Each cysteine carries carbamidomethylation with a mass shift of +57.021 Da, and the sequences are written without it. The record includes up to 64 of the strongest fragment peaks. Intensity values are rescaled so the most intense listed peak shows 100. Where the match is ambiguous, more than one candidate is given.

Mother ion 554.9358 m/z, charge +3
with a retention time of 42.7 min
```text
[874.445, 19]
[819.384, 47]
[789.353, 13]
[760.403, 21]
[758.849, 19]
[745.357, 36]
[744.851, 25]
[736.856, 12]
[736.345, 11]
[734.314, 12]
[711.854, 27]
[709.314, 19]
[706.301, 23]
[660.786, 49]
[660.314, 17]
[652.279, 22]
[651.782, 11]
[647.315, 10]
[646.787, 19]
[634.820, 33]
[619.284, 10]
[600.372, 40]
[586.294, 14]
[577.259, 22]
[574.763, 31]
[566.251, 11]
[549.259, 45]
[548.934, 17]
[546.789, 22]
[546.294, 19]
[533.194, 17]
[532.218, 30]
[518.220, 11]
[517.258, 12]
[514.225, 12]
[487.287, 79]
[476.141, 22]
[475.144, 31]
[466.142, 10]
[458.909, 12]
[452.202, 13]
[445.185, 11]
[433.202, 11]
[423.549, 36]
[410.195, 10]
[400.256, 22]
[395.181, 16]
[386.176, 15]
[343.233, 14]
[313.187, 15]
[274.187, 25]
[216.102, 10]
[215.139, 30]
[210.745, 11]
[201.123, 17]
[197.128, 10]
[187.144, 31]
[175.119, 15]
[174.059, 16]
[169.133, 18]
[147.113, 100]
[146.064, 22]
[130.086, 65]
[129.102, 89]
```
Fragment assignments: 147.113 y1+ | 343.233 y3+ | 400.256 y4+ | 487.287 y5+ | 600.372 y6+ | 760.403 y7+ | 874.445 y8+ | 458.909 y12+++ | 174.059 b1+ | 445.185 b3+ | 532.218 b4+ | 660.314 b5+ | 789.353 b6+ | 395.181 b6++ | 452.202 b7++ | 660.786 b11++ | 709.314 b12++ | 758.849 b13++ | 129.102 y1-H2O+ | 130.086 y1-NH3+ | 736.856 y13-NH3++ | 386.176 b6-H2O++ | 651.782 b11-H2O++ | 652.279 b11-NH3++ | 146.064 a1+ | 548.934 p-H2O+++ | 549.259 p-NH3+++ | 169.133 int. PV-CO | 197.128 int. PV | 201.123 int. IS
Proposed sequence: [Acetyl]-MDRSKENCISGPVK
Chance of being right: 0.99
PTMs: acetylation on the N-terminus
Calculated mass: 1661.7865 Da
Precursor mass error: -0.6 ppm
Bonds covered: 13 of 13
Organism: Homo sapiens

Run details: Organism(s): Homo sapiens. Recorded for this sample: material: cultured breast cancer cells. The sample was digested using trypsin. The experiment used HCD for fragmentation.